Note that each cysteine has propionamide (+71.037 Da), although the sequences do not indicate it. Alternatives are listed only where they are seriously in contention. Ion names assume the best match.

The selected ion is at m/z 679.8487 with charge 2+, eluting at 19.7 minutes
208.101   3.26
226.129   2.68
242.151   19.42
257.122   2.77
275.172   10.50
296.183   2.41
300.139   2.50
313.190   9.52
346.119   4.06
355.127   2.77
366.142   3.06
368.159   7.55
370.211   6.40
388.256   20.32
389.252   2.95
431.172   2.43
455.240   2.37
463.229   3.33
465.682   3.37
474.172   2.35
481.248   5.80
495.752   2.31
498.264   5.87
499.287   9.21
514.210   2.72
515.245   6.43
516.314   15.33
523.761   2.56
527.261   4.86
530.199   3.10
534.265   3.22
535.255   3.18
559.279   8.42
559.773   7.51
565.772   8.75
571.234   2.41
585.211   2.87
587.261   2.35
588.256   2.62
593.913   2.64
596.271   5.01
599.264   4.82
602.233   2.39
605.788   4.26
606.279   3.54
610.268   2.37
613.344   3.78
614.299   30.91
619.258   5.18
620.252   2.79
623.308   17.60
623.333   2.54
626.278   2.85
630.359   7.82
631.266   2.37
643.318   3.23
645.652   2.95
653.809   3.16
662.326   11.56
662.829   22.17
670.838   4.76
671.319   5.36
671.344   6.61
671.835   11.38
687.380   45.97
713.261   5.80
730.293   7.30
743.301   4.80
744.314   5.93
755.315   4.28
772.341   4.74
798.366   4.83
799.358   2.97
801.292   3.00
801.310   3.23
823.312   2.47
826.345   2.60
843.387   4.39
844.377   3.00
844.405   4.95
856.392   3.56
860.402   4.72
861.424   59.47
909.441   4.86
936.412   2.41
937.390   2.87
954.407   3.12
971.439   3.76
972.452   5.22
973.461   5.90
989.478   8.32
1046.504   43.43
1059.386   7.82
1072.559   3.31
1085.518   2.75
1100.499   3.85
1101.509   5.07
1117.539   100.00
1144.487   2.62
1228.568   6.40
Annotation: 275.172 y3 +GAK, 388.256 y4 +I, 516.314 y5 +Q, 630.359 y6 +N, 687.380 y7 +G, 861.424 y8 +C, 989.478 y9 +Q, 1046.504 y10 +G, 523.761 y10++, 1117.539 y11 +A, 559.279 y11++, 623.308 y12++ +Q, 242.151 b2 +IQ, 313.190 b3 +A, 370.211 b4 +G, 498.264 b5 +Q, 843.387 b8 +CGN, 971.439 b9 +Q, 499.287 y5-NH3, 844.405 y8-NH3, 972.452 y9-NH3, 515.245 y10-NH3++, 1100.499 y11-NH3, 1228.568 y12-NH3, 481.248 b5-NH3, 826.345 b8-NH3, 954.407 b9-NH3, 670.838 parent-H2O++, 671.344 parent-NH3++, 346.119 int CGN, 431.172 int AGQC, 973.461 y9-NH3 isotope, 1101.509 y11-NH3 isotope
Suggested sequence: IQAGQCGNQIGAK
Posterior probability: 0.50
Also possible: LQAGQCGNQIGAK (0.50)
Measured neutral mass: 1357.683 Da

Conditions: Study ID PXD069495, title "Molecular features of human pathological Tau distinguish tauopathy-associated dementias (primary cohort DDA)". The biological source of the sample is Homo sapiens. The peptides come from proteins digested with trypsin. Analysis was carried out on timsTOF Pro.